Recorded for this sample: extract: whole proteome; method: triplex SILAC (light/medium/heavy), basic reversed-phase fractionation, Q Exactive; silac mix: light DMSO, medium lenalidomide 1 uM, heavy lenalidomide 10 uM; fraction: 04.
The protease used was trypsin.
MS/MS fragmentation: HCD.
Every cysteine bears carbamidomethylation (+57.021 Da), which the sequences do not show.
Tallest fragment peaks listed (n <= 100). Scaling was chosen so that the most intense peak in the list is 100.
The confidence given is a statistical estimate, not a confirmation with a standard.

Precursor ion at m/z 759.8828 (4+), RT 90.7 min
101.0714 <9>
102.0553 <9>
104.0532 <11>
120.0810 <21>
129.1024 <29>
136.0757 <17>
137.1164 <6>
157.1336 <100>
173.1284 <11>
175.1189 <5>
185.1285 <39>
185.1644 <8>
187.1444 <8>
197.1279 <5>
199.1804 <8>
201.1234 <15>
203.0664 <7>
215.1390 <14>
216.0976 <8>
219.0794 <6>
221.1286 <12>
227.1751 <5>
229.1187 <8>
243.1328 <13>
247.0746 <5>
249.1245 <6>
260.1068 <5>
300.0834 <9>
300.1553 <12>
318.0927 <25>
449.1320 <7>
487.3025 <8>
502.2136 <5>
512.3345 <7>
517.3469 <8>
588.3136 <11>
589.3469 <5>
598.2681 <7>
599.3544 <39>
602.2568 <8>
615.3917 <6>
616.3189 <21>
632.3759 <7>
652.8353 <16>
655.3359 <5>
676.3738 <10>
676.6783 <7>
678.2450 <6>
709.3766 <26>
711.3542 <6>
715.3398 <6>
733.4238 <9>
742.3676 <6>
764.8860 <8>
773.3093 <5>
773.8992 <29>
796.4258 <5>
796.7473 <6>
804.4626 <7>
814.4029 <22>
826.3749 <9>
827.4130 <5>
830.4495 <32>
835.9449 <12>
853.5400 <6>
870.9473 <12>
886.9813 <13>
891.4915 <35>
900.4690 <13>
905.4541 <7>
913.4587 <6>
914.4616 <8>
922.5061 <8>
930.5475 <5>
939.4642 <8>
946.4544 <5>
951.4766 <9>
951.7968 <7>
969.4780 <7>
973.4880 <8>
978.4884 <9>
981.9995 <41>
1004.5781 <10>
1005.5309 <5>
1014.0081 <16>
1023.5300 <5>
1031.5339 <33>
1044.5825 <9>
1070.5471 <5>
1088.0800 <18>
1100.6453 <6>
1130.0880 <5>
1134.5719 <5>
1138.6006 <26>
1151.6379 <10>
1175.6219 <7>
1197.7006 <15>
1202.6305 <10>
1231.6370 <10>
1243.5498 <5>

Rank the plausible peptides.
1. ALDSDMQTLVYENYNKFISATDTIRK (99%)

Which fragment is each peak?
y4 517.3469
y5 632.3759
y6 733.4238
y7 804.4626
y8 891.4915
y9 1004.5781
y10 1151.6379
y14^2 835.9449
y15^2 900.4690
y16^2 981.9995
y17^2 1031.5339
y18^2 1088.0800
y19^2 1138.6006
y20^2 1202.6305
y24^3 951.4766
b2 185.1285
b3 300.1553
b5 502.2136
y1-18 129.1024
y16-17^2 973.4880
y19-17^2 1130.0880
a2 157.1336
internal DSD-18 300.0834
internal DSD 318.0927
internal DSDM 449.1320
immonium Q 101.0714
immonium E 102.0553
immonium M 104.0532
immonium F 120.0810
immonium Y 136.0757

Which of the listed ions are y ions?
y4, y5, y6, y7, y8, y9, y10, y14, y15, y16, y17, y18, y19, y20 and y24.